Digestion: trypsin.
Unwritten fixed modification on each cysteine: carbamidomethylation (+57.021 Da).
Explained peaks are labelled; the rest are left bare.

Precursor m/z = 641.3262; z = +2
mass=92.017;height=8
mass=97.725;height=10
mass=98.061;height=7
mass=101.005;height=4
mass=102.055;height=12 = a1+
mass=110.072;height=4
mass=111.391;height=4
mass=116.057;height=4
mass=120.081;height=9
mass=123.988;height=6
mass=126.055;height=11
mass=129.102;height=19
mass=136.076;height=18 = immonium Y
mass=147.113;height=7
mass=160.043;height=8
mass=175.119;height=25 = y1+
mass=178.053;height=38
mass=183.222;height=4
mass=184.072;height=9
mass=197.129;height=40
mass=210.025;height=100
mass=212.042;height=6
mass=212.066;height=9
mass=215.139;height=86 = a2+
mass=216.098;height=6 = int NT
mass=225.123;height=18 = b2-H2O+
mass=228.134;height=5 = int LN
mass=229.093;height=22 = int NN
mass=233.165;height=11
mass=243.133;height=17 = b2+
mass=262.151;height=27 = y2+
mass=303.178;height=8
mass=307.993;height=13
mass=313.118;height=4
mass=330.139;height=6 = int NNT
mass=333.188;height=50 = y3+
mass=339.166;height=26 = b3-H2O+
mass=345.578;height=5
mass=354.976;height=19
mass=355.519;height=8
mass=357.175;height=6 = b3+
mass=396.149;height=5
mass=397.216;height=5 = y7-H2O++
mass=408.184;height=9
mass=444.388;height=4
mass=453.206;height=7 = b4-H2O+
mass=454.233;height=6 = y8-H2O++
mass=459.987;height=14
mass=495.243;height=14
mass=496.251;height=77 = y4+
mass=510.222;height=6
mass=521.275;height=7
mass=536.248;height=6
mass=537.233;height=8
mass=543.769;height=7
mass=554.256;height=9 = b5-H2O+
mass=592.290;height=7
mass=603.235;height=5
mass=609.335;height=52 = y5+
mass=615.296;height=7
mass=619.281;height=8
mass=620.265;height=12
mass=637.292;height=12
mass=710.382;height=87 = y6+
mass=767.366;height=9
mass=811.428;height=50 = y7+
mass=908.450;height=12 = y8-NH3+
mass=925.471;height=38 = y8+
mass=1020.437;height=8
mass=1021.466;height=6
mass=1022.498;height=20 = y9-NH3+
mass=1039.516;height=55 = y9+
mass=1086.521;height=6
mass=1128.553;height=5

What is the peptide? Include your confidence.
ELNNTTLYASR, probability 99%

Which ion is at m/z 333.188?
That peak, m/z 333.188, is y3+: the last 3 residues (ASR), charge 1+.

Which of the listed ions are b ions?
b2 and b3.

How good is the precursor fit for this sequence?
+1.4 ppm, based on a calculated m/z of 641.3253.